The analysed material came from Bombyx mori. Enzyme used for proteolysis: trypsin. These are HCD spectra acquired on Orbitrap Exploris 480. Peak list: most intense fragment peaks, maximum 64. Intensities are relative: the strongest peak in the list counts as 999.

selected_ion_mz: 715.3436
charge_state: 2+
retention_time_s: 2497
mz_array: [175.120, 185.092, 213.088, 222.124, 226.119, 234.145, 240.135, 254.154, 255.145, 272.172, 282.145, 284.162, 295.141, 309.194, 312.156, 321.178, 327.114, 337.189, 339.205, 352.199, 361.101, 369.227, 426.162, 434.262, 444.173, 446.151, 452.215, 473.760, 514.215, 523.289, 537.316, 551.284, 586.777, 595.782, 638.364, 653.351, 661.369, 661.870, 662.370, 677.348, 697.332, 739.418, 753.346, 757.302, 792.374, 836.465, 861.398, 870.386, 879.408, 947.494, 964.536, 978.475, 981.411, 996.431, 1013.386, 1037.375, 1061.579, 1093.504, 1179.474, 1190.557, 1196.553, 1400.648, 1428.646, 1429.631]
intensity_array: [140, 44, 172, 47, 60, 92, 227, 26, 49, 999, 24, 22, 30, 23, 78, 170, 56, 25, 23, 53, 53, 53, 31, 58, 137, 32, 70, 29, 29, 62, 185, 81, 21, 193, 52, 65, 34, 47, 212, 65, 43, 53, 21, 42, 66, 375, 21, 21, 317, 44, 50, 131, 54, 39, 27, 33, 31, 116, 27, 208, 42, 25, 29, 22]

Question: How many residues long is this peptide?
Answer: Length: 13 residues.

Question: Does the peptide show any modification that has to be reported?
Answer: Yes (cyclisation to pyroglutamate on the N-terminus).

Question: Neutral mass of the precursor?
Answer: The m/z less the proton mass (1.00728), all multiplied by 2, is 1428.673 Da.

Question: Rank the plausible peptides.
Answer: (-17.03)-QKPDVSDNEISSK (high, 99%)

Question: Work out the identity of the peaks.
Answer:
879.408,y8
240.135,b2
1190.557,y11
595.782,y11++
321.178,y3
978.475,y9
1093.504,y10
234.145,y2
551.284,b5
312.156,PDV internal
452.215,b4
792.374,y7
677.348,y6
523.289,a5
434.262,y4
222.124,b2-H2O
1196.553,b11
996.431,b9
446.151,SDNE internal
514.215,PDVSD internal
337.189,b3
309.194,a3
861.398,y8-H2O
586.777,y11-H2O++
753.346,b7

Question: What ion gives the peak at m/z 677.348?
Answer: mz=677.348; ion=y6; description=the last 6 residues (NEISSK), charge 1+

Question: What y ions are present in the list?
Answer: y2, y3, y4, y6, y7, y8, y9, y10 and y11.